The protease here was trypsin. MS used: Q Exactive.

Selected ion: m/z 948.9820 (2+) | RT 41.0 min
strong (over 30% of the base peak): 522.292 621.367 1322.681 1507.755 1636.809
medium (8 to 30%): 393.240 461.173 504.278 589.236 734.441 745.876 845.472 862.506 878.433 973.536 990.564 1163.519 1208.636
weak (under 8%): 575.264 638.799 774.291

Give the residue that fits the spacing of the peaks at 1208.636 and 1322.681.
A gap of 114.045 fits asparagine (N), residue mass 114.043.

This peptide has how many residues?
15 residues long.

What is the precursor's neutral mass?
Applying (m/z − 1.00728) × 2 yields 1895.949 Da.

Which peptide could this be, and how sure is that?
LFEGQNW[Dioxidation]QQLVEFVK
Conf.: 0.90

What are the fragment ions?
{"504.278": "y4-H2O", "522.292": "y4", "589.236": "internal QNW[Dioxidation]Q", "621.367": "y5", "734.441": "y6", "745.876": "y12-NH3²⁺", "845.472": "y7-NH3", "862.506": "y7", "973.536": "y8-NH3", "990.564": "y8", "1163.519": "b9", "1208.636": "y9", "1322.681": "y10", "1507.755": "y12", "1636.809": "y13"}

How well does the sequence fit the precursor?
The calculated value is m/z 948.9782, and the resulting error is +4.0 ppm.